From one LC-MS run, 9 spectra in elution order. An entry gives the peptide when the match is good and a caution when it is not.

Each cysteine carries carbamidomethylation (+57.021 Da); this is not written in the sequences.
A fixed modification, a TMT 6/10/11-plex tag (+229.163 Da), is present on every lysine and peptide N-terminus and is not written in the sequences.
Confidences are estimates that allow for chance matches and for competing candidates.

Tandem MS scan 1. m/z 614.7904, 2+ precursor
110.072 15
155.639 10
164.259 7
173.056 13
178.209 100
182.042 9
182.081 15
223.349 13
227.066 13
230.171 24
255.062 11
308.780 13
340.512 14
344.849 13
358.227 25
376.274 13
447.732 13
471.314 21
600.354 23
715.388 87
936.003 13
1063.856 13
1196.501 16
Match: QLEDM(+15.99)NAY (confidence 0.99)
Mods: oxidation on M5 | Theoretical neutral mass: 1227.5644 Da | Cleavages seen: 5 of 7 | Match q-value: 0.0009 | Protein's organism: Mus musculus | Precursor neutral mass: 1227.566 Da
Peaks accounted for: 182.081: y1+, 358.227: b1+, 471.314: b2+, 600.354: b3+, 715.388: b4+, 230.171: tag ion

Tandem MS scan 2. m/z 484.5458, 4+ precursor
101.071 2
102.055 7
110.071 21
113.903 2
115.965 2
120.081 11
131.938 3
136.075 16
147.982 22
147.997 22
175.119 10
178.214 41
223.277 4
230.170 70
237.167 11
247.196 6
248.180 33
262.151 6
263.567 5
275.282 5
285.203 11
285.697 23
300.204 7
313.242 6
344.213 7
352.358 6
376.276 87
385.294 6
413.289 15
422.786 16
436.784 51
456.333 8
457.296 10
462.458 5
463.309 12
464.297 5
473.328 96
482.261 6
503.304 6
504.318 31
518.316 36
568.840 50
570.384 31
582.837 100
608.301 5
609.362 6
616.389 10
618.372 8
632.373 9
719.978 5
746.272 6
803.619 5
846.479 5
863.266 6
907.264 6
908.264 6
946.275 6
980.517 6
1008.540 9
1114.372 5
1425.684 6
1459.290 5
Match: VKGEYEVTPPK isolated at M+1 (confidence 0.99)
Mods: only the fixed ones | Theoretical neutral mass: 1933.1493 Da | Cleavages seen: 7 of 10 | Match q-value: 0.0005 | Protein's organism: Mus musculus | Precursor neutral mass: 1934.154 Da (M+1 peak)
Peaks accounted for: 376.276: y1+, 473.328: y2+, 237.167: y2++, 570.384: y3+, 285.697: y3++, 436.784: b4++, 518.316: b5++, 582.837: b6++, 632.373: b7++, 102.055: Imm-E, 136.075: Imm-Y, 230.170: tag ion

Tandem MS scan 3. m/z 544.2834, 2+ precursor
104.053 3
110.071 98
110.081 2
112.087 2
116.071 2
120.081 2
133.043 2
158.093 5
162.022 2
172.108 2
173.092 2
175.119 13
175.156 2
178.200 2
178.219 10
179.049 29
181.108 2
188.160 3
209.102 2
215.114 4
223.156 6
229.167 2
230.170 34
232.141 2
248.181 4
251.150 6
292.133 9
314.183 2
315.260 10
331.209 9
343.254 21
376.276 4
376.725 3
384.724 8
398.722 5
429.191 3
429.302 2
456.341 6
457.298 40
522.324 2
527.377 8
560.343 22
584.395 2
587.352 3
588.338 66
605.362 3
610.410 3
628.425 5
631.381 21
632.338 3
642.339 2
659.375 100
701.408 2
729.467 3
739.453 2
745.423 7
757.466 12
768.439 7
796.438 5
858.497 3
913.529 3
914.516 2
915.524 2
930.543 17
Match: INMAHLC (confidence 0.95)
Mods: only the fixed ones | Theoretical neutral mass: 1086.5517 Da | Cleavages seen: 6 of 6 | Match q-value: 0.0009 | Precursor neutral mass: 1086.552 Da
Peaks accounted for: 179.049: y1+, 292.133: y2+, 429.191: y3+, 343.254: b1+, 457.298: b2+, 588.338: b3+, 659.375: b4+, 796.438: b5+, 398.722: b5++, 315.260: a1+, 429.302: a2+, 560.343: a3+, 631.381: a4+, 768.439: a5+, 181.108: internal AH-CO, 209.102: internal AH, 223.156: internal HL-CO, 251.150: internal HL, 104.053: Imm-M, 110.071: Imm-H, 133.043: Imm-C(cam), 230.170: tag ion

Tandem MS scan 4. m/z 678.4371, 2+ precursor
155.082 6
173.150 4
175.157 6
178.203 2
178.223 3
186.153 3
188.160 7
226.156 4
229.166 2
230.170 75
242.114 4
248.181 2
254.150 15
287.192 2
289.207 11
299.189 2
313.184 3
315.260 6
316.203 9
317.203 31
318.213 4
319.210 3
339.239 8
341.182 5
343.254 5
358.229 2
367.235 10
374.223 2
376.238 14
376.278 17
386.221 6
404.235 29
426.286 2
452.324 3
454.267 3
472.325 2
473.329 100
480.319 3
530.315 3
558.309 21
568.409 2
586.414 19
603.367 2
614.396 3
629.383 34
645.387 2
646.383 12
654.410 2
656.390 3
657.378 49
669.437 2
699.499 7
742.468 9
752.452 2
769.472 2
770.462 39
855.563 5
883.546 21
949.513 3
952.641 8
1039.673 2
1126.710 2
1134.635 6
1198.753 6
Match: SSPGVILPK (confidence 0.99)
Mods: only the fixed ones | Theoretical neutral mass: 1354.8590 Da | Cleavages seen: 7 of 8 | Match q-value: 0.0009 | Protein's organism: Mus musculus | Precursor neutral mass: 1354.860 Da
Peaks accounted for: 376.278: y1+, 473.329: y2+, 586.414: y3+, 699.499: y4+, 952.641: y7+, 1039.673: y8+, 317.203: b1+, 404.235: b2+, 558.309: b4+, 657.378: b5+, 770.462: b6+, 883.546: b7+, 386.221: b2-H2O+, 752.452: b6-H2O+, 289.207: a1+, 376.238: a2+, 530.315: a4+, 629.383: a5+, 742.468: a6+, 669.437: precursor-H2O++, 155.082: internal PG, 242.114: internal SPG, 254.150: internal PGV, 341.182: internal SPGV, 367.235: internal PGVI, 480.319: internal PGVIL, 230.170: tag ion

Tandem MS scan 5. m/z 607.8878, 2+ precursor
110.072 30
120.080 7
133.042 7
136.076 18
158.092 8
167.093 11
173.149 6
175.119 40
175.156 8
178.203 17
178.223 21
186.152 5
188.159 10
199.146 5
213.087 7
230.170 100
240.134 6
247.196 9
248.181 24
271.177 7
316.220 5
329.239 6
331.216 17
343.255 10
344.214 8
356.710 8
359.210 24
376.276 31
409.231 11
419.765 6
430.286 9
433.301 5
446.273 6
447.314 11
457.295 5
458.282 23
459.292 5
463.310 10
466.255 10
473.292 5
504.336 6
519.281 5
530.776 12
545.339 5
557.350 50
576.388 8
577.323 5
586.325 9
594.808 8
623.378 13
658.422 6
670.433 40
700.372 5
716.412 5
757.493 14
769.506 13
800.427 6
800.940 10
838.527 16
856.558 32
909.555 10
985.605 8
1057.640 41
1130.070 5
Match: EVVIVSAIR (confidence 0.99)
Mods: only the fixed ones | Theoretical neutral mass: 1213.7597 Da | Cleavages seen: 6 of 8 | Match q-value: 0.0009 | Protein's organism: Mus musculus | Precursor neutral mass: 1213.761 Da
Peaks accounted for: 175.119: y1+, 446.273: y4+, 545.339: y5+, 658.422: y6+, 757.493: y7+, 856.558: y8+, 359.210: b1+, 458.282: b2+, 557.350: b3+, 670.433: b4+, 769.506: b5+, 158.092: y1-NH3+, 271.177: y2-NH3+, 838.527: b6-H2O+, 909.555: b7-H2O+, 331.216: a1+, 430.286: a2+, 230.170: tag ion

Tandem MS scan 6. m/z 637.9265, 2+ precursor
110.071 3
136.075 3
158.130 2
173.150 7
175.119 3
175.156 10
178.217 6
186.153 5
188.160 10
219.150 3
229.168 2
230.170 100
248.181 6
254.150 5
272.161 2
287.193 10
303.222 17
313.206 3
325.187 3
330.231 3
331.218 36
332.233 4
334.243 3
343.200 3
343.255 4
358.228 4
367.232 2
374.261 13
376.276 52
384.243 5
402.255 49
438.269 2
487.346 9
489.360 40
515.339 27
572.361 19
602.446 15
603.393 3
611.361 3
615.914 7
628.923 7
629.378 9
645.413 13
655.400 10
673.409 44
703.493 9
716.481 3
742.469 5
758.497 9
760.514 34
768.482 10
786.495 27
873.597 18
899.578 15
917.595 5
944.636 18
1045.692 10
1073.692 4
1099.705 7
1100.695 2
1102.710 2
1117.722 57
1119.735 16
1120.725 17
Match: TALGTILK (confidence 0.99)
Mods: only the fixed ones | Theoretical neutral mass: 1273.8375 Da | Cleavages seen: 7 of 7 | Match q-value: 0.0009 | Protein's organism: Mus musculus | Precursor neutral mass: 1273.838 Da
Peaks accounted for: 376.276: y1+, 489.360: y2+, 602.446: y3+, 703.493: y4+, 760.514: y5+, 873.597: y6+, 944.636: y7+, 331.218: b1+, 402.255: b2+, 515.339: b3+, 572.361: b4+, 673.409: b5+, 786.495: b6+, 899.578: b7+, 384.243: b2-H2O+, 655.400: b5-H2O+, 768.482: b6-H2O+, 303.222: a1+, 374.261: a2+, 487.346: a3+, 645.413: a5+, 758.497: a6+, 628.923: precursor-H2O++, 254.150: internal LGT-H2O, 272.161: internal LGT, 343.200: internal ALGT, 230.170: tag ion

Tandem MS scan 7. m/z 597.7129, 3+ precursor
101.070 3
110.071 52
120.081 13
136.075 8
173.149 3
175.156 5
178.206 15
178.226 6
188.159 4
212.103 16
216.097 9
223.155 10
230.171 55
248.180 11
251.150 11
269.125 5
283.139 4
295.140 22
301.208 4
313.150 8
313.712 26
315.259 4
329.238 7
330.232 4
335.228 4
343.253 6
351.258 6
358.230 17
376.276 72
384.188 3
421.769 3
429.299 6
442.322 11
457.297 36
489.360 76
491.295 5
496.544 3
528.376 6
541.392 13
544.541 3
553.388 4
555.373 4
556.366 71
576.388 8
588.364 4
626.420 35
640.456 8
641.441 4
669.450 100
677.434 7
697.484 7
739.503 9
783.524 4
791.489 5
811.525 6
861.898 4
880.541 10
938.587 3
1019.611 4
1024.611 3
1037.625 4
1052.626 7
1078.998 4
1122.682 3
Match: QVVLPNTALHLK (confidence 0.99)
Mods: only the fixed ones | Theoretical neutral mass: 1790.1184 Da | Cleavages seen: 9 of 11 | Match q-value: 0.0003 | Protein's organism: Mus musculus | Precursor neutral mass: 1790.117 Da
Peaks accounted for: 376.276: y1+, 489.360: y2+, 626.420: y3+, 313.712: y3++, 739.503: y4+, 1122.682: y8+, 358.230: b1+, 457.297: b2+, 556.366: b3+, 669.450: b4+, 880.541: b6+, 1052.626: b8+, 330.232: a1+, 429.299: a2+, 528.376: a3+, 212.103: internal PN, 216.097: internal NT, 223.155: internal LH-CO, 251.150: internal LH, 295.140: internal PNT-H2O, 313.150: internal PNT, 384.188: internal PNTA, 101.070: Imm-Q, 110.071: Imm-H, 230.171: tag ion

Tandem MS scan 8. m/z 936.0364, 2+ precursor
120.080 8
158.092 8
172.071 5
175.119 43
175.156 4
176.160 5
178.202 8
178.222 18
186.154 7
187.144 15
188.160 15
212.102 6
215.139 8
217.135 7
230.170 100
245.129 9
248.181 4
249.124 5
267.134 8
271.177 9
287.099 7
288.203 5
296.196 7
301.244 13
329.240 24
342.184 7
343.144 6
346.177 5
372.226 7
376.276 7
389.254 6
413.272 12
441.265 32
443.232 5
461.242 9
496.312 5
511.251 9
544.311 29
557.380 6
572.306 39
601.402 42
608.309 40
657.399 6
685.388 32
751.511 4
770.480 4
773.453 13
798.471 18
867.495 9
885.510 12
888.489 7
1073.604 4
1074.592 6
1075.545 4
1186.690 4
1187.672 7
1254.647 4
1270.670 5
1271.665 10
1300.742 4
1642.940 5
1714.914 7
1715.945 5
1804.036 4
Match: PNMIISVNGDLVTIR (confidence 0.99)
Mods: only the fixed ones | Theoretical neutral mass: 1870.0549 Da | Cleavages seen: 10 of 14 | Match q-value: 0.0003 | Protein's organism: Mus musculus | Precursor neutral mass: 1870.058 Da
Peaks accounted for: 175.119: y1+, 288.203: y2+, 389.254: y3+, 601.402: y5+, 773.453: y7+, 1073.604: y10+, 1186.690: y11+, 441.265: b2+, 572.306: b3+, 685.388: b4+, 798.471: b5+, 885.510: b6+, 1270.670: b10+, 158.092: y1-NH3+, 271.177: y2-NH3+, 372.226: y3-NH3+, 867.495: b6-H2O+, 413.272: a2+, 544.311: a3+, 657.399: a4+, 770.480: a5+, 172.071: internal NG, 187.144: internal TI-CO, 215.139: internal TI, 287.099: internal NGD, 230.170: tag ion

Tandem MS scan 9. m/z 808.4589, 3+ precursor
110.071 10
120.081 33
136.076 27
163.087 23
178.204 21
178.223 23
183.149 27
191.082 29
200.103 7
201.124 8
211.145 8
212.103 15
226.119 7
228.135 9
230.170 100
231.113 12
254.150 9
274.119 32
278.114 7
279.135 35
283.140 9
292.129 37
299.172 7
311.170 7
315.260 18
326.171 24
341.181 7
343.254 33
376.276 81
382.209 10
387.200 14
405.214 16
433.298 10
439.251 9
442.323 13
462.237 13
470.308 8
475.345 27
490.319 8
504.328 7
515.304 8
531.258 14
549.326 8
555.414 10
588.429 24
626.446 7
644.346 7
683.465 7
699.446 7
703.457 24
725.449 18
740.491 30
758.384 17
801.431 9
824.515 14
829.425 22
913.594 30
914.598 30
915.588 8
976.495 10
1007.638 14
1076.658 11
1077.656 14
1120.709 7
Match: LVLAGGPLGIM(+15.99)QAVLDHTIPY (confidence 0.80)
Precursor neutral mass: 2422.355 Da
Peaks accounted for: 279.135: y2+, 343.254: b1+, 442.323: b2+, 555.414: b3+, 626.446: b4+, 683.465: b5+, 740.491: b6+, 1007.638: b9+, 315.260: a1+, 110.071: Imm-H, 136.076: Imm-Y, 230.170: tag ion

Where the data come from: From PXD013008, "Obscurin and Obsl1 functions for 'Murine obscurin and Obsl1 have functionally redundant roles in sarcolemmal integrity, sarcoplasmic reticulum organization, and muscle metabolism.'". Taxonomy: Mus musculus. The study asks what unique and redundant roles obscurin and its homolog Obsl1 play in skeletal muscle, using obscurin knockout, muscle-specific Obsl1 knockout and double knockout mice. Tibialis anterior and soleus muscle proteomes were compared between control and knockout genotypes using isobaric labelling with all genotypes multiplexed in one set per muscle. Experimental condition: run type: fraction series; material: soleus muscle. The protease here was trypsin. Spectra from LTQ Orbitrap Elite, fragmentation method HCD.